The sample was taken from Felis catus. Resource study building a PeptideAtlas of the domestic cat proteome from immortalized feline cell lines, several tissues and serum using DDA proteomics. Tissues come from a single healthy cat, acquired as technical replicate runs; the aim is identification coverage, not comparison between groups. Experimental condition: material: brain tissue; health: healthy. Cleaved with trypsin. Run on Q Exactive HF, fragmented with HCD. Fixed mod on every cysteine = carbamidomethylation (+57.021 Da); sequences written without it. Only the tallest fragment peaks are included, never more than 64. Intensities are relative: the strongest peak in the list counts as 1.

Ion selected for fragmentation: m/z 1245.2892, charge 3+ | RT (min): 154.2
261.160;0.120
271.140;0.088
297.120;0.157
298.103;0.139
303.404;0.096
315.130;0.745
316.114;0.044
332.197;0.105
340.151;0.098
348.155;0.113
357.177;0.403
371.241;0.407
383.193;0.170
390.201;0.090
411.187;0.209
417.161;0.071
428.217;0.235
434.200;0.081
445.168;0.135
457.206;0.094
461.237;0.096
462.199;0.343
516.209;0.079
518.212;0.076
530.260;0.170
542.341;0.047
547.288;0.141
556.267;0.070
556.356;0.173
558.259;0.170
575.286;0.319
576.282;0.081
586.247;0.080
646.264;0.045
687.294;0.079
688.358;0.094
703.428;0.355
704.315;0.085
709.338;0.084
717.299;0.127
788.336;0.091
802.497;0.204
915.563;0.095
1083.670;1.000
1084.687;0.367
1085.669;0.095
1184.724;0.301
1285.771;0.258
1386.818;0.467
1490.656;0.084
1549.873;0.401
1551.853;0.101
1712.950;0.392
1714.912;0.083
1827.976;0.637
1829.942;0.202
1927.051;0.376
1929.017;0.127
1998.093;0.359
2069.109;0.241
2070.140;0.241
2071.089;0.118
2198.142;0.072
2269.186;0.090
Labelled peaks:
371.24,y3 +PVR
556.36,y5 +GK
703.43,y6 +F
802.50,y7 +V
1083.67,y10 +PAL
542.34,y10++
1184.72,y11 +T
1285.77,y12 +T
1386.82,y13 +T
1549.87,y14 +Y
1712.95,y15 +Y
1827.98,y16 +D
1927.05,y17 +V
1998.09,y18 +A
2069.11,y19 +A
357.18,b3 +INE
428.22,b4 +A
575.29,b5 +F
688.36,b6 +I
340.15,b3-NH3
411.19,b4-NH3
558.26,b5-NH3
547.29,a5
261.16,int FI
271.14,int AQA
297.12,int NEA-H2O
298.10,int EDA-H2O
315.13,int NEA
316.11,int EDA
332.20,int AFI
348.16,int EAF
390.20,int FIE
417.16,int TEDA
462.20,int NEAF
Proposed sequence: INEAFIEMATTEDAQAAVDYYTTTPALVFGKPVR at M+1, probability 80% or INEAFIEMATTEDAQ[+0.9840]AAVDYYTTTPALVFGKPVR, probability 5%
Taxon: Felis catus
Precursor neutral mass: 3732.846 Da (M+1 peak)